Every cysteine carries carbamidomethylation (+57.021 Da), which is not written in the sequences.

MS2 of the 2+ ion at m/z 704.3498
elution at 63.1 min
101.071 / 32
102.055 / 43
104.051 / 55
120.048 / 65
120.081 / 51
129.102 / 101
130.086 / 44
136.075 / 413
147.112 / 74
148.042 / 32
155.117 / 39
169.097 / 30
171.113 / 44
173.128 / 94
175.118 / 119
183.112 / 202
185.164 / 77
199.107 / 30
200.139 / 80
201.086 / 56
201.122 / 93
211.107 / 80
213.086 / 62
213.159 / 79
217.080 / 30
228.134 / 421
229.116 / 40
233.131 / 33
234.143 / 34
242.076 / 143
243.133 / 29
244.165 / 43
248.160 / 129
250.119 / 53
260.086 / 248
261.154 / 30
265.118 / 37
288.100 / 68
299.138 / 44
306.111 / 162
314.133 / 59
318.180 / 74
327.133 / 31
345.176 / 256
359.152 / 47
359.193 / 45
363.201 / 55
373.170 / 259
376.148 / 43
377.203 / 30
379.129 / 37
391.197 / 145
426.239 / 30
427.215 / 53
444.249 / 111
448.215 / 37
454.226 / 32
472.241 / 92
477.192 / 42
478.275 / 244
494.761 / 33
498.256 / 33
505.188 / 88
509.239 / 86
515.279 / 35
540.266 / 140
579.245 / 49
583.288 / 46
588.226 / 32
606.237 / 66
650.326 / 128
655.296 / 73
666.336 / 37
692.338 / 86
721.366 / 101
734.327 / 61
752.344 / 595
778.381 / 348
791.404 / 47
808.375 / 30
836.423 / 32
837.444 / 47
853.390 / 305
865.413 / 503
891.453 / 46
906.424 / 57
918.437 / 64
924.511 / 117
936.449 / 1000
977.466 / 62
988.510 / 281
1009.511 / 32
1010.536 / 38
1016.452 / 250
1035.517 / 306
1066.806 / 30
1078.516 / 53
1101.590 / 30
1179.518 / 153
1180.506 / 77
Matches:
  GSDLVASGAGDGFVR - secure
Formula: C59H94N18O22; Monoisotopic mass: 1406.6790 Da; Precursor error: +4.3 ppm; Explained intensity: 36%; Bond coverage: 9 of 14; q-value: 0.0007; Observed mass: 1406.685 Da
Peak labels:
| m/z | ion |
|---|---|
| 175.118 | y1+ |
| 478.275 | y4+ |
| 650.326 | y6+ |
| 721.366 | y7+ |
| 778.381 | y8+ |
| 865.413 | y9+ |
| 936.449 | y10+ |
| 1035.517 | y11+ |
| 260.086 | b3+ |
| 373.170 | b4+ |
| 472.241 | b5+ |
| 918.437 | y10-H2O+ |
| 242.076 | b3-H2O+ |
| 454.226 | b5-H2O+ |
| 345.176 | a4+ |
| 120.081 | Imm-F |
Apparently also in the isolation window: LNYYTPDYETK (2+), giving y1+ 147.112, b2+ 228.134, y2+ 248.160, y3+ 377.203, b3+ 391.197, y4+ 540.266, y6+ 752.344, y7+ 853.390, y8+ 1016.452, y9+ 1179.518

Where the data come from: Source species: Marchantia polymorpha. Recorded for this sample: run type: fraction series; material: thallus with rhizoids; pooled conditions: Tak-1, Tak-2, Mpfer-1, Mpmri-1; extract: strong cation exchange fractionation; fraction: SCX fraction 5. Cleaved with trypsin. Fragmentation by HCD; spectra measured on Q Exactive Plus.